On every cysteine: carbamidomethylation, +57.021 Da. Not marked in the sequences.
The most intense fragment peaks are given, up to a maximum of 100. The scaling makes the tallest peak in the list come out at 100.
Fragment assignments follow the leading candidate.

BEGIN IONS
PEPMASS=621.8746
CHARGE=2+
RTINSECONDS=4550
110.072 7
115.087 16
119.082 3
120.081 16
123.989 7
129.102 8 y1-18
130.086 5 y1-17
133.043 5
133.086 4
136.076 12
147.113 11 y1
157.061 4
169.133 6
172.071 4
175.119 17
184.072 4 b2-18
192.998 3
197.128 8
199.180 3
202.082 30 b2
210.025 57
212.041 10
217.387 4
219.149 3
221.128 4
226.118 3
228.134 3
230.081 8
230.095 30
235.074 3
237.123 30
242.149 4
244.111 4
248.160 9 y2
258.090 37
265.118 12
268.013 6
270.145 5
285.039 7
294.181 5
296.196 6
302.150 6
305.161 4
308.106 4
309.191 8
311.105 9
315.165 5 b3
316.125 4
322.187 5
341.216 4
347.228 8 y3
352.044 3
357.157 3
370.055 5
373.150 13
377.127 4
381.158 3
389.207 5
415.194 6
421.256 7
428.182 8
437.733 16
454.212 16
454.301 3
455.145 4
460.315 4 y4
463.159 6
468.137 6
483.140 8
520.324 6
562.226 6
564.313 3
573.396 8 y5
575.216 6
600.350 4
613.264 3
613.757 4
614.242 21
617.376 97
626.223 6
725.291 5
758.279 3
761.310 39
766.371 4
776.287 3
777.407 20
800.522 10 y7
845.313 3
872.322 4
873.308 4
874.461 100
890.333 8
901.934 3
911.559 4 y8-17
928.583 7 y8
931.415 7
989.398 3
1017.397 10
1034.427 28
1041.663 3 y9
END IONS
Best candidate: SNIQNILIVTK
Posterior probability: 0.90
Elemental formula: C55H99N15O17 | Calculated monoisotopic mass: 1241.7343 Da | Precursor error: +0.2 ppm | Matched intensity: 11% | Bond coverage: 8 of 10 | From protein: Atp-nad kinase (A0A0F7SIB7) | Taxon: Phaffia rhodozyma

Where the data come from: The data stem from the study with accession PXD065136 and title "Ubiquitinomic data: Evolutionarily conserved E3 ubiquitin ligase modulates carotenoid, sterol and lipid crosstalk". This sample is of Phaffia rhodozyma origin. Recorded for this sample: strain: CBS 6938; material: cells; time: 12 h culture; extract: K-ε-GG ubiquitin remnant peptide enrichment. Digestion: trypsin. Acquisition details: instrument Q Exactive HF-X, fragmentation HCD.